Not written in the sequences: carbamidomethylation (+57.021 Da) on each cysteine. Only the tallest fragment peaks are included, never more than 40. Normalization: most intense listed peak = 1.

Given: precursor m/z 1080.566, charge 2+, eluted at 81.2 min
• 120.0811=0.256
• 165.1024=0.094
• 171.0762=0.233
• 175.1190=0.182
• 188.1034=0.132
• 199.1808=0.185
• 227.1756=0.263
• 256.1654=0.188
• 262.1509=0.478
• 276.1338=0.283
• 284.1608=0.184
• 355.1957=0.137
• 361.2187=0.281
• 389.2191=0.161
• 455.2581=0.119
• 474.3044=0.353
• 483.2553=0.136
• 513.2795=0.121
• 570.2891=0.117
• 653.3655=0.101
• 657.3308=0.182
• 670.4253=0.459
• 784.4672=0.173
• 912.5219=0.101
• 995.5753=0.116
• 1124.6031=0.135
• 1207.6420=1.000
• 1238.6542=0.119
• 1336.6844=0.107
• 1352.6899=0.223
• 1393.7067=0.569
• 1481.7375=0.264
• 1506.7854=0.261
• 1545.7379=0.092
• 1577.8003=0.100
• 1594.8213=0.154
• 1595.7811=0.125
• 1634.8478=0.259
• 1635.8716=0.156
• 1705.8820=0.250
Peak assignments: 120.08 [imm(F)], 175.12 [y(1)], 199.18 [a(2)], 227.18 [b(2)], 262.15 [y(2)], 361.22 [y(3)], 389.22 [LFQ internal], 474.30 [y(4)], 670.43 [y(6)], 784.47 [y(7)], 912.52 [y(8)], 1124.60 [y(10)-CH4SO], 1238.65 [y(11)-CH4SO], 1352.69 [y(12)-CH4SO], 1481.74 [y(13)-CH4SO], 1545.74 [y(13)], 1594.82 [y(14)-CH4SO]
Potential peptides:
#1 LLFQLENNEM[+15.9949]QNPVLVSR	strong, 90%
Mods: oxidation on M10; Calculated mass: 2159.1045 Da; Intensity explained: 44%; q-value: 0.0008; Protein: Protein-glutamine gamma-glutamyltransferase 4 (Tgm4, Q8BZH1); Measured neutral mass: 2159.117 Da; Order taken from the database: F3-L5, E6-M10, P13-V14

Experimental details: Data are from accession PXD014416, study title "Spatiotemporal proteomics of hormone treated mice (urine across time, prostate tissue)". Source organism: Mus musculus. Conditions of this sample: material: prostate; treatment: untreated; time: 8 weeks. Proteolytic enzyme: trypsin. The instrument in this experiment was Q Exactive; ions were fragmented by HCD.